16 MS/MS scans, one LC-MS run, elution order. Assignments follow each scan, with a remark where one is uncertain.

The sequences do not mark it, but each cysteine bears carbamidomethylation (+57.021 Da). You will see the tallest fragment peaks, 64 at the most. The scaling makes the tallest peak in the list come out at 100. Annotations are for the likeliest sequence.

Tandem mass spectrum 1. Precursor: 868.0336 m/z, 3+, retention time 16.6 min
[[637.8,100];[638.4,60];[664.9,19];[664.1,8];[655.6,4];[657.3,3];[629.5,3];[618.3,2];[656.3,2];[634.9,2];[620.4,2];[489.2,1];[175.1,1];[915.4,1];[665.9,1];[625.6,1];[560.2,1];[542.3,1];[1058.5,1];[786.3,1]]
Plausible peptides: not identified

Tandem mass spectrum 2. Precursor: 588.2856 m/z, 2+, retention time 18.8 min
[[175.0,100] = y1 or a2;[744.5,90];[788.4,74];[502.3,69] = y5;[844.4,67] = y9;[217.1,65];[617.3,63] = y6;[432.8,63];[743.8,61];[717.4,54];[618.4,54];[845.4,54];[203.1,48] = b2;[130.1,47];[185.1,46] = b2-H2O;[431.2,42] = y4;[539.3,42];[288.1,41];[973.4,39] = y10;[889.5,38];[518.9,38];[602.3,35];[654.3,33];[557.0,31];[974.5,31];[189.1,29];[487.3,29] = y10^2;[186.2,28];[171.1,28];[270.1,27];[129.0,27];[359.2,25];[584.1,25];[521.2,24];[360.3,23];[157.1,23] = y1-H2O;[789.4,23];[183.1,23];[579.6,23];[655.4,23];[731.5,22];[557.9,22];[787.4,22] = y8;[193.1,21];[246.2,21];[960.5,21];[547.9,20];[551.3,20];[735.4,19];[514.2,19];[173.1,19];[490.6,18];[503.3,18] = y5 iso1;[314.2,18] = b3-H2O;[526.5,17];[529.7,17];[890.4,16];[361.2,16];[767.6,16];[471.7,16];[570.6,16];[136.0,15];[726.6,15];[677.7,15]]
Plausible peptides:
- TTEGGLDAAGQR, probability 0.99

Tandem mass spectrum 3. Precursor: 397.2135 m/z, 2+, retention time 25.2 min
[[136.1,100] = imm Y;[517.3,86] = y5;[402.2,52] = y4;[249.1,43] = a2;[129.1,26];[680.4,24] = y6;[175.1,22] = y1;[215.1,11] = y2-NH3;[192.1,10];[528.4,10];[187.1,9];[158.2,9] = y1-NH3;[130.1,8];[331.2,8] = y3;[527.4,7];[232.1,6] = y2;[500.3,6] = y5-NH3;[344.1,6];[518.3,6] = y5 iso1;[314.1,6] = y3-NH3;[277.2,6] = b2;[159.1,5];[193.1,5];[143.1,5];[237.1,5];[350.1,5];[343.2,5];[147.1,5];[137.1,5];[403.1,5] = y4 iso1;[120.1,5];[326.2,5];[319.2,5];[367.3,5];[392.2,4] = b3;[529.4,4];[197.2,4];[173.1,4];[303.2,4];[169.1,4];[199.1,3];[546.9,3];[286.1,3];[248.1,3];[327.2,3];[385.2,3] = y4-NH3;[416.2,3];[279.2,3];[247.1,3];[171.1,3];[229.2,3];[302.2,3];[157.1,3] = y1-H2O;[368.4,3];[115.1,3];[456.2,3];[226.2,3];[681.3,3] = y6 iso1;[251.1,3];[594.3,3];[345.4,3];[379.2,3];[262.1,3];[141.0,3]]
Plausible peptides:
- LYDAVGR, probability 0.98

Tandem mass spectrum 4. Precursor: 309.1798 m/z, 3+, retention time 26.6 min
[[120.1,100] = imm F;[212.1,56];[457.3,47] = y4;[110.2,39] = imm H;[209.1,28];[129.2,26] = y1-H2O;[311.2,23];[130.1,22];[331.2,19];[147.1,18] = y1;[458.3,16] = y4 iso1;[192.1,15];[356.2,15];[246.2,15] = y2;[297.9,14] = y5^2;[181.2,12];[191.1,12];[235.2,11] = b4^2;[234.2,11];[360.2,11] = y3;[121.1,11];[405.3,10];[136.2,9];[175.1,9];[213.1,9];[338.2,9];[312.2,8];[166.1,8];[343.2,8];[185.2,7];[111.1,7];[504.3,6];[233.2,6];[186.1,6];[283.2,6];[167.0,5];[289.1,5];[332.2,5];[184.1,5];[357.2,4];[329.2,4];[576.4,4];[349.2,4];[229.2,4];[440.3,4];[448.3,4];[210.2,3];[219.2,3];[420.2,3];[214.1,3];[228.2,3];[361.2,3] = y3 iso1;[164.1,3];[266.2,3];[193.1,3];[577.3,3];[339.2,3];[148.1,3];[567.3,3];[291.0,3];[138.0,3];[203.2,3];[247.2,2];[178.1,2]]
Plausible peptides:
- LFAHPNVK, probability 0.80
- other, probability 0.20

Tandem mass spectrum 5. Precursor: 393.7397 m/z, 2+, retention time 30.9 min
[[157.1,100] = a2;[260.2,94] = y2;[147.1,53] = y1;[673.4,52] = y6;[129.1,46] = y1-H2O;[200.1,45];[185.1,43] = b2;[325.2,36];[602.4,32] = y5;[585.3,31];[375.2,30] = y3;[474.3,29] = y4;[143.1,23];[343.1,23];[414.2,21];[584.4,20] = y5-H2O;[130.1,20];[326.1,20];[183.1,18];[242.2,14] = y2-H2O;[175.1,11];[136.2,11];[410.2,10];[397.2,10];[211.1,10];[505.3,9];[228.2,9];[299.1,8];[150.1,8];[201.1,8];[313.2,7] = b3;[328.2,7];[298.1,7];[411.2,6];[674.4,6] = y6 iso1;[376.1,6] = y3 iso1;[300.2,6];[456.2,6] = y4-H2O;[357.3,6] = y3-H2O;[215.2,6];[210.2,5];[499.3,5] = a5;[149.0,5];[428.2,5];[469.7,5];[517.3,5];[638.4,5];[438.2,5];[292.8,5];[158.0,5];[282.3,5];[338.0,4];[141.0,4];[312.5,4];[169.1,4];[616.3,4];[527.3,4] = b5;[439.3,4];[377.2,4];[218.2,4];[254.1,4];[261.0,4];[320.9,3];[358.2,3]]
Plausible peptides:
- LAQVDIK, probability 0.95

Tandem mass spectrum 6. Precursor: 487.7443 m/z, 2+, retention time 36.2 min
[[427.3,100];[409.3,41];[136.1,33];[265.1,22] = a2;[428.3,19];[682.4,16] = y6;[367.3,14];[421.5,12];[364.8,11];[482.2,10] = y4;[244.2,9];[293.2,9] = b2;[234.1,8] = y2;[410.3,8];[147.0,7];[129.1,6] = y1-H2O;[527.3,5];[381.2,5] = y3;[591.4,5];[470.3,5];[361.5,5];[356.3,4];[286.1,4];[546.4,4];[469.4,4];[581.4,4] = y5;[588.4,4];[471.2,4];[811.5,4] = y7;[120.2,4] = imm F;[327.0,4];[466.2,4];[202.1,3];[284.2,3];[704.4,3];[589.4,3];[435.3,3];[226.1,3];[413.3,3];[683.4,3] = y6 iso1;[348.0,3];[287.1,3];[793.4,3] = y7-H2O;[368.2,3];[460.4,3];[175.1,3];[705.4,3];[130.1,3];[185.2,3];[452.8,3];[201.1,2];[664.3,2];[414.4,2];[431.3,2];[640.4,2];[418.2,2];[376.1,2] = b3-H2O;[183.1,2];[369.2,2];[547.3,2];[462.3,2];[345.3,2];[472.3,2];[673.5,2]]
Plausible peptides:
- YETVTFSK, probability 0.99

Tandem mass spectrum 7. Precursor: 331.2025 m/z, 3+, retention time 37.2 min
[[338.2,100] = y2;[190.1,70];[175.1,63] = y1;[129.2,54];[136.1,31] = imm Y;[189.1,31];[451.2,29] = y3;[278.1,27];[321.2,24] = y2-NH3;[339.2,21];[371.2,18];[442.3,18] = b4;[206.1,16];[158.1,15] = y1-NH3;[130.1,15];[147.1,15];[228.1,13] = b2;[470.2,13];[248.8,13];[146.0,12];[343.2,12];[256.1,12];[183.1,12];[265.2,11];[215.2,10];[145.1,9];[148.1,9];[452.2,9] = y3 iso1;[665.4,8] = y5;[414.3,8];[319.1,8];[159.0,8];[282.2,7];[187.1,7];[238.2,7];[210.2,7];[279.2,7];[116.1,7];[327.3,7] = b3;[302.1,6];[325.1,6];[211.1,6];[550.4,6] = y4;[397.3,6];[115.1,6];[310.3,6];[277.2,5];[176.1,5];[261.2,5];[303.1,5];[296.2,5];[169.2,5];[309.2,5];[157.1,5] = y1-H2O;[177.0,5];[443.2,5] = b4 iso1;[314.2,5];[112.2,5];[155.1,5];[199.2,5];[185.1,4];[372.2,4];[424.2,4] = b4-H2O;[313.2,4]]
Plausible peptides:
- VKVDVIYR, probability 0.95

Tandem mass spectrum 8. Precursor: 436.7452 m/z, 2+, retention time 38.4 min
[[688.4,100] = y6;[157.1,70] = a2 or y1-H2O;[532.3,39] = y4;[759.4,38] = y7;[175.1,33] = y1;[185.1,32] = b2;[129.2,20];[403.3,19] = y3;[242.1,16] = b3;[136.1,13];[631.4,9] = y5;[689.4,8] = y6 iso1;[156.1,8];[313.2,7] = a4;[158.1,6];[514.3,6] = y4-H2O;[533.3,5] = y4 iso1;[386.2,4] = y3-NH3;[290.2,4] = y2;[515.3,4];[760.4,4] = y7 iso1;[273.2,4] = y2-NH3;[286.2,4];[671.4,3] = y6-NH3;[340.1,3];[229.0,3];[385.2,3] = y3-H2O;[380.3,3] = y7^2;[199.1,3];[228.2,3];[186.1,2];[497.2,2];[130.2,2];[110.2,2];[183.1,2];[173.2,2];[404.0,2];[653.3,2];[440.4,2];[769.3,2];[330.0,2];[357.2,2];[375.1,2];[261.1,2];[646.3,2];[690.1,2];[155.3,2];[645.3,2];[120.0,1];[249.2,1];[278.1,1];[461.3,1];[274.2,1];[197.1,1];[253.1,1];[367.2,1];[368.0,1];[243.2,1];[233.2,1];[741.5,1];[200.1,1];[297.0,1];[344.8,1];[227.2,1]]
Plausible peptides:
- LAGVELDR, probability 0.90

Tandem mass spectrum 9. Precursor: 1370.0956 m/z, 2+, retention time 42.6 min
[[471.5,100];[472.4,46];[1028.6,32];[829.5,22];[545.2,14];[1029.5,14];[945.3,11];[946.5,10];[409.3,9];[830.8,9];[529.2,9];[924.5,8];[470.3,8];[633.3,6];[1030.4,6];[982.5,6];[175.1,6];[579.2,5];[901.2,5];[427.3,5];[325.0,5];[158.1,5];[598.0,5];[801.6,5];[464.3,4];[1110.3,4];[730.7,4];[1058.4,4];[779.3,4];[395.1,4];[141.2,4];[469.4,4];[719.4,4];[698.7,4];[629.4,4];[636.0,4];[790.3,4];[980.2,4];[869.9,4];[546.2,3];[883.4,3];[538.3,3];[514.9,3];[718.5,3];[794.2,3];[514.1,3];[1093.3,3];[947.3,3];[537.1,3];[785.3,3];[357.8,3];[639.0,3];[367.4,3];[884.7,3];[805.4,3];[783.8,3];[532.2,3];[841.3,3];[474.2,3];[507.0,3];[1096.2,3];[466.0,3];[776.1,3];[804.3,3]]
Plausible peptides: none found

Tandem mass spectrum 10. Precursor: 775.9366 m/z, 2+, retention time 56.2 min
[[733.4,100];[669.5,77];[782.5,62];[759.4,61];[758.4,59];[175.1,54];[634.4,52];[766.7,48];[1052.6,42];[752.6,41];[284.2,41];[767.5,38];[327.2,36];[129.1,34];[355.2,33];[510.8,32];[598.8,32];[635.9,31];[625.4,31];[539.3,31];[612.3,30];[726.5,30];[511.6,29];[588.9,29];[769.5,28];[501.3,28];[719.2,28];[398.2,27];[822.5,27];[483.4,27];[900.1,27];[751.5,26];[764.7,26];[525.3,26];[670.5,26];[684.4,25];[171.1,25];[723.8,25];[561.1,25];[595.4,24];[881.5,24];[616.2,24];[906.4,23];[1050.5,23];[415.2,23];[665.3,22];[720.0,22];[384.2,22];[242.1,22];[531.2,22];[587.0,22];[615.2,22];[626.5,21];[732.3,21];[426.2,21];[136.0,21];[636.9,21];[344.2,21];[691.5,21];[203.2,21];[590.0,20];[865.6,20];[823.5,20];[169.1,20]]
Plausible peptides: no reliable match

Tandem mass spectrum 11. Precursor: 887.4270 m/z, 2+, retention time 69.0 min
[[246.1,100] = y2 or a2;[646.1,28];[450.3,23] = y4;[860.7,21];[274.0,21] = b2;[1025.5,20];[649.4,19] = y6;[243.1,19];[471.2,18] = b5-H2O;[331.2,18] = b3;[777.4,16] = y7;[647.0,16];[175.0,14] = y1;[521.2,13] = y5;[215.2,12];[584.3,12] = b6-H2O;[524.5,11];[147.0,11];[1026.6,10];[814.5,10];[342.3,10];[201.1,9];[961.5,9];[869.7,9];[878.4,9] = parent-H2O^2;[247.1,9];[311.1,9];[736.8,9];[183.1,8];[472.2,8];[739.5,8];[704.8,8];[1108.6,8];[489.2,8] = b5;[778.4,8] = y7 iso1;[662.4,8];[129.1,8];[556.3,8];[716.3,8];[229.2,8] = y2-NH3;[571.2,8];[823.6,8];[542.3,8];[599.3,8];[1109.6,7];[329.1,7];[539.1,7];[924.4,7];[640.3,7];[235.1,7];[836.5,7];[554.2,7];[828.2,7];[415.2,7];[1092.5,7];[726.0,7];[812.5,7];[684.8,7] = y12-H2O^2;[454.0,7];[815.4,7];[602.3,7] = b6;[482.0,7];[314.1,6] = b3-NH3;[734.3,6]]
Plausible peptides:
- CIGGTIYTMQQAGFAR, probability 0.99

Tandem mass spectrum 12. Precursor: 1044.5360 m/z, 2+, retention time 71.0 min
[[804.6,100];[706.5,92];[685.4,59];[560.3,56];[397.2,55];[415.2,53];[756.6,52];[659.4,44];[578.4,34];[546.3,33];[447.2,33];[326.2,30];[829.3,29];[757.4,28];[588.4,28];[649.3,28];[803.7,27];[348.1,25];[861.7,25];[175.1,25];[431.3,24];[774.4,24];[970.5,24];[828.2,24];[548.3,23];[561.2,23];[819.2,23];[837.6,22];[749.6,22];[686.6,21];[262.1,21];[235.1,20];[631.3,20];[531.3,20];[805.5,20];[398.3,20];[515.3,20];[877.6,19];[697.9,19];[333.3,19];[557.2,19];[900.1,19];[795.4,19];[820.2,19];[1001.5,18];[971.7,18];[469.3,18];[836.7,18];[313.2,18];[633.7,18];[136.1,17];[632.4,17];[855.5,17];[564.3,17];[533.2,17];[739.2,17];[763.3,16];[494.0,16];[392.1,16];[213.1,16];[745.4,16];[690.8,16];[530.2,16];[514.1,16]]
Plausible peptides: unassigned

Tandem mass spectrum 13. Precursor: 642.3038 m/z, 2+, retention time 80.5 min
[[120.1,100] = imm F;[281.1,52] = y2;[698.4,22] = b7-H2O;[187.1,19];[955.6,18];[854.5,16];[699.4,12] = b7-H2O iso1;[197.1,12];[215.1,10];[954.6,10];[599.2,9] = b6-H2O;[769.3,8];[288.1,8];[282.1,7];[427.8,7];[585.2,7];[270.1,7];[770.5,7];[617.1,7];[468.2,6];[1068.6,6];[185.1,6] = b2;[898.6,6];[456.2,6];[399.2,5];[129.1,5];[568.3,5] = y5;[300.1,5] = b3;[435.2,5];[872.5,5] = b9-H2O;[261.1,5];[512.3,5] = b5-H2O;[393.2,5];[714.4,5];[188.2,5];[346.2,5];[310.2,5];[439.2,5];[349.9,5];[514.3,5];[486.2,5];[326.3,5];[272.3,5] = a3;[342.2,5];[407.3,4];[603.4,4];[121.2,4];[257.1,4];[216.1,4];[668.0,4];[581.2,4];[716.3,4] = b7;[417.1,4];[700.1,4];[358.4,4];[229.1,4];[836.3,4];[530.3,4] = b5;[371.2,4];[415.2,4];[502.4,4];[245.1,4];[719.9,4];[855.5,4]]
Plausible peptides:
- IADETSVSSLFD, probability 0.95

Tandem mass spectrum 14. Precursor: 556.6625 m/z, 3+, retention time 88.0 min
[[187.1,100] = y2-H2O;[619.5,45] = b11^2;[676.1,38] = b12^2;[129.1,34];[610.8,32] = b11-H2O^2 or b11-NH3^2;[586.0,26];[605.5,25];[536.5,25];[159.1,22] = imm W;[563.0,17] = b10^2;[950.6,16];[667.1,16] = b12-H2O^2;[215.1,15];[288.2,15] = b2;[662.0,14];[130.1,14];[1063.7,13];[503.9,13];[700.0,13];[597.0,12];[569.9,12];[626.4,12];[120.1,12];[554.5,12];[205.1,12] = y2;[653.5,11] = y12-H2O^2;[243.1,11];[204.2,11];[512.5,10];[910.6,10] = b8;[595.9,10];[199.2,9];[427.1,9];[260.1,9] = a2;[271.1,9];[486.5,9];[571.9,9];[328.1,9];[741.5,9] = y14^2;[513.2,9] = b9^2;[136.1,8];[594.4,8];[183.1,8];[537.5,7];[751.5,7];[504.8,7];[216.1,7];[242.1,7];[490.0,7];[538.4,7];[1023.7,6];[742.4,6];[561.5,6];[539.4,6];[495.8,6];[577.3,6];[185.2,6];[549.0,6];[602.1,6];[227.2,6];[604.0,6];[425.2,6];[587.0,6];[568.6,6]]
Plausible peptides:
- WTGKKPIVDVLLIEG, probability 0.95

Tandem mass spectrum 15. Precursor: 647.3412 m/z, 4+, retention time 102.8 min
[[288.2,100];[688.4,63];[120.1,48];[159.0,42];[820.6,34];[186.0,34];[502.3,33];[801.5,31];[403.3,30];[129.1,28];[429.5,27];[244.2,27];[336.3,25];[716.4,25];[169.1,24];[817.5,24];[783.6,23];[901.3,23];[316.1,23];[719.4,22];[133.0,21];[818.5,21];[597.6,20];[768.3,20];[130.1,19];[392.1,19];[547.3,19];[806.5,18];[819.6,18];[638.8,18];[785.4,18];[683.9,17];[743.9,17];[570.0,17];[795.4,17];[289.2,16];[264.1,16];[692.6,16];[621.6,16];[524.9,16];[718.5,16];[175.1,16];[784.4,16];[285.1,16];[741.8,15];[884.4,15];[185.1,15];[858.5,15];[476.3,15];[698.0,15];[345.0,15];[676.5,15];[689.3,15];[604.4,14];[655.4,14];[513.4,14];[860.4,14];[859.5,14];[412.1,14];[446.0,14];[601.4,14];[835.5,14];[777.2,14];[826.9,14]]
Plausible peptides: none found

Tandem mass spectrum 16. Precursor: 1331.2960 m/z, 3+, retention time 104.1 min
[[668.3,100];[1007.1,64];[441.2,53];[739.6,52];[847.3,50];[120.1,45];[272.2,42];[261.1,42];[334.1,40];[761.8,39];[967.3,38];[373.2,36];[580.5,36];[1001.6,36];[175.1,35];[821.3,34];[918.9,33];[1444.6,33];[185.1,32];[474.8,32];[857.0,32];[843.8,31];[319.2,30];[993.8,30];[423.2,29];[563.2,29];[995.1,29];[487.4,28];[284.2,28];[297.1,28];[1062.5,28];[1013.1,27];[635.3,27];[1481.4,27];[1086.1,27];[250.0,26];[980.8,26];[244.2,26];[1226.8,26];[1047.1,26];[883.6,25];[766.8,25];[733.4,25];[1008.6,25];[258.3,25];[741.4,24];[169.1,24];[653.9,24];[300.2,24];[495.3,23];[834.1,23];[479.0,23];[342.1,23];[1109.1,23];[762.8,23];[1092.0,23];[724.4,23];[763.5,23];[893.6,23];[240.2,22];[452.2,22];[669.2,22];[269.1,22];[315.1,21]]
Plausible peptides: no peptide assigned

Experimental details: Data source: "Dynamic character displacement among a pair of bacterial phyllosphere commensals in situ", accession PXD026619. Species in the dataset: Rhizobium sp. Leaf68 and Sphingomonas sp. Leaf257. Two leaf commensal bacteria, Sphingomonas Leaf257 and Rhizobium Leaf68, were recovered from Arabidopsis phyllosphere after mono- or co-colonization and their proteomes compared. Growth on agar served as a reference to in planta conditions. The aim was to test whether co-occurrence shifts proteome allocation. Proteolytic enzyme: trypsin. Instrument and fragmentation method: Orbitrap Fusion, HCD. MS2 resolution: low (0.5 m/z tolerance).